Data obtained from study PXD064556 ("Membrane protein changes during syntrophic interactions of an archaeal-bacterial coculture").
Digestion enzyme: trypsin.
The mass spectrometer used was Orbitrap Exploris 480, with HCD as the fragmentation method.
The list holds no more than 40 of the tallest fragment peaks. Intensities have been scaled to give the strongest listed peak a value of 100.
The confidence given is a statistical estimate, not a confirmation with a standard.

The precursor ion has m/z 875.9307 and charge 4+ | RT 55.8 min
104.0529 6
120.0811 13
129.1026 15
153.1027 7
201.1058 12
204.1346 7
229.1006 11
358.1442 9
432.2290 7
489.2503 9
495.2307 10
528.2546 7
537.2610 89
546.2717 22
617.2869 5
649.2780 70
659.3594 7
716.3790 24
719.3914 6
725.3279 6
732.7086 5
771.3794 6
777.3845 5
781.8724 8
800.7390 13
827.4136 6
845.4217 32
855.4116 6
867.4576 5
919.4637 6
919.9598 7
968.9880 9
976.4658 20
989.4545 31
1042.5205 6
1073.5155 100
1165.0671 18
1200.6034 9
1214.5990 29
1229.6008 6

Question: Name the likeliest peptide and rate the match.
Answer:
* [Acetyl]-MFGRDPKDPFSEIFKVFGMGVPMEGLGGPMGK (98%)

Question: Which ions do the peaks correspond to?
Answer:
* 204.1346 = y2 +GK
* 432.2290 = y4 +PM
* 489.2503 = y5 +G
* 546.2717 = y6 +G
* 659.3594 = y7 +L
* 716.3790 = y8 +G
* 845.4217 = y9 +E
* 976.4658 = y10 +M
* 1073.5155 = y11 +P
* 537.2610 = y11(2+)
* 1229.6008 = y13 +GV
* 649.2780 = b5
* 989.4545 = b8 +PKD
* 495.2307 = b8(2+)
* 617.2869 = b10(2+) +PF
* 725.3279 = b12(2+) +SE
* 781.8724 = b13(2+) +I
* 855.4116 = b14(2+) +F
* 968.9880 = b16(2+) +KV
* 1042.5205 = b17(2+) +F
* 1165.0671 = b20(2+) +GMG
* 1214.5990 = b21(2+) +V
* 129.1026 = y1-H2O
* 827.4136 = y9-H2O
* 528.2546 = y11-H2O(2+)
* 201.1058 = int. PM-CO
* 229.1006 = int. PM
* 358.1442 = int. PME
* 104.0529 = Imm-M
* 120.0811 = Imm-F